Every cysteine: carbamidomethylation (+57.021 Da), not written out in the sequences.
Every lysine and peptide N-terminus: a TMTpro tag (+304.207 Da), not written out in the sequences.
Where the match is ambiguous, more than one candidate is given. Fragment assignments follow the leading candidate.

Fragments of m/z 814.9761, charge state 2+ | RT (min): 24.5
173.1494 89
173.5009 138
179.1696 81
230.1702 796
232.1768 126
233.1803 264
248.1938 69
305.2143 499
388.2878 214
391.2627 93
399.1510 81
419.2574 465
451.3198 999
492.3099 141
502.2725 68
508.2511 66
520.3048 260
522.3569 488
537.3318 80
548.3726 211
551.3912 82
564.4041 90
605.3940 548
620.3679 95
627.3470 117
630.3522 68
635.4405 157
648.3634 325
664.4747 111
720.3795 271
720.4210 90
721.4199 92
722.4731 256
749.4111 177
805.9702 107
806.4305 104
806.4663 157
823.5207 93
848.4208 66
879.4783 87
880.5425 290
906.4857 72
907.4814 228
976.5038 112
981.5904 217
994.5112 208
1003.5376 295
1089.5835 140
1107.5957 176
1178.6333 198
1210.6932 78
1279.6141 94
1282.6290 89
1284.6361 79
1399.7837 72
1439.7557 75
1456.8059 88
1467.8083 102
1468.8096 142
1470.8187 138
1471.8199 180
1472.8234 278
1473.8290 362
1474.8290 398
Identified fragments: y1 +K at 451.3198, y2 +A at 522.3569, y3 +L at 635.4405, y4 +S at 722.4731, y5 +T at 823.5207, y6 +G at 880.5425, y7 +T at 981.5904, y9 +TQ at 1210.6932, b1 +N at 419.2574, b2 +T at 520.3048, b3 +Q at 648.3634, b4 +T at 749.4111, b5 +G at 806.4305, b6 +T at 907.4814, b7 +S at 994.5112, b8 +L at 1107.5957, b9 +A at 1178.6333, b3-H2O at 630.3522, b7-H2O at 976.5038, b8-H2O at 1089.5835, a1 at 391.2627, a2 at 492.3099, a3 at 620.3679, a4 at 721.4199, p-H2O 2+ at 805.9702, p-NH3 2+ at 806.4663, cleaved tag at 305.2143
Ranking:
1) NTQTGTSLAK 99%
Formula: C57[13C]14H123N15[15N]4O23; Theoretical neutral mass: 1627.9390 Da; Error: -0.8 ppm; Backbone bonds with an ion: 9 of 9; Species: Rattus norvegicus

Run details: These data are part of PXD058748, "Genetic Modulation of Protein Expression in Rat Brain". Sample from Rattus norvegicus. Sample details: material: whole brain. Enzymatic digestion was performed using trypsin. Instrument = Orbitrap Fusion; fragmentation = HCD.